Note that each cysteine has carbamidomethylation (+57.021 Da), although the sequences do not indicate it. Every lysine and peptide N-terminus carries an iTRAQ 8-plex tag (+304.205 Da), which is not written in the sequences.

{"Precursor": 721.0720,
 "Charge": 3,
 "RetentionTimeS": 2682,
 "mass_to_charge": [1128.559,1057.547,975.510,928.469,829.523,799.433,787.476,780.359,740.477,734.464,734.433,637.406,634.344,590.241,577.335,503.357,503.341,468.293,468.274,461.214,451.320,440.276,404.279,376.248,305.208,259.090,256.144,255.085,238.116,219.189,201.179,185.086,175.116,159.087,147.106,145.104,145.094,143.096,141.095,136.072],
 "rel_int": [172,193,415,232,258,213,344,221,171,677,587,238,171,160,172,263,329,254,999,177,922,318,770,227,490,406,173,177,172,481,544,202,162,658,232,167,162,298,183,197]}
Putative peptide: YPSFEEALSVPWK [near certain, 99%]
Elemental formula: C89[13C]14H153N21[15N]2O27 | Intensity explained: 30% | Cleavages seen: 7 of 12 | From protein: Ubiquitin-like 1-activating enzyme E1A (Ahy_A06g027398, A0A445CNJ3) | Residues: 191-203 | Neutral mass: 2160.194 Da
Peak assignments:
440.276,a1
451.320,y1
468.274,b1
634.344,b3-H2O
637.406,y2
734.464,y3
799.433,b4
928.469,b5
1128.559,b7

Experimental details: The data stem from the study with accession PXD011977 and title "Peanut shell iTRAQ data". The specimen is from Arachis hypogaea. Recorded for this sample: run type: fraction series; material: shell; extract: high-pH reversed-phase peptide fraction; itraq channels: mixed treatment conditions. The digestion used trypsin. Which instrument? TripleTOF 5600.